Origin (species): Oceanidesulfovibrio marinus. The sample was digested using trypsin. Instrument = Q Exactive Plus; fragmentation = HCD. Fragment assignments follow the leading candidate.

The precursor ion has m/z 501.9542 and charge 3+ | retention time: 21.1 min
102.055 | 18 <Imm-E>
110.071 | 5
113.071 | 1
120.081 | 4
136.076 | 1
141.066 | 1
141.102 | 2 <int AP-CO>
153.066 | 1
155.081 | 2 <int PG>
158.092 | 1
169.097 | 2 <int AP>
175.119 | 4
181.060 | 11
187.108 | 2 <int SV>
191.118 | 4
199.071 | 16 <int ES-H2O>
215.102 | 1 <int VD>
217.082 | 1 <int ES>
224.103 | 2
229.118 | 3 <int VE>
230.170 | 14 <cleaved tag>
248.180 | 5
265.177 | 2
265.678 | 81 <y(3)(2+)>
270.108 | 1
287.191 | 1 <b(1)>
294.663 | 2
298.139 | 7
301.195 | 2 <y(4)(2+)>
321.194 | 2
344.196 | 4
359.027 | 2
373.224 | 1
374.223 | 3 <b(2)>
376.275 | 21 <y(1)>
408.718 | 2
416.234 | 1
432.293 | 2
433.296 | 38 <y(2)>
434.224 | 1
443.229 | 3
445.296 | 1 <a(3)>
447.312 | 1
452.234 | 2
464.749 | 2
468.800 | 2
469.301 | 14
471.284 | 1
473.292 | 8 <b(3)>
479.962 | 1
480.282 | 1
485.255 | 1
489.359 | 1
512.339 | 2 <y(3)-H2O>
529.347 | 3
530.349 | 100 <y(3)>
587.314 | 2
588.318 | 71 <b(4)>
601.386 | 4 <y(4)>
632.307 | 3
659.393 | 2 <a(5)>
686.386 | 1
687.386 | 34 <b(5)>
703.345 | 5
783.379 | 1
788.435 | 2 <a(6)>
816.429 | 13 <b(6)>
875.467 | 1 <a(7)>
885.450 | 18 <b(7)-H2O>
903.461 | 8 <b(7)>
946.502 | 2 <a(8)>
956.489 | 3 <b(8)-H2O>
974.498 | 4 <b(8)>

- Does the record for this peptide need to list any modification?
  Yes, this peptide carries a TMT 6/10/11-plex tag on the N-terminus and a TMT 6/10/11-plex tag on K11.

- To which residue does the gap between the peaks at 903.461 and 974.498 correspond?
  Difference 71.037, in line with alanine (A) (residue mass 71.037).

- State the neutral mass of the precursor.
  1502.841 Da, the result of (m/z minus 1.00728) times 3.

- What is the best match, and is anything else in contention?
  (tmt)-GSVDVESAPGK(tmt), confident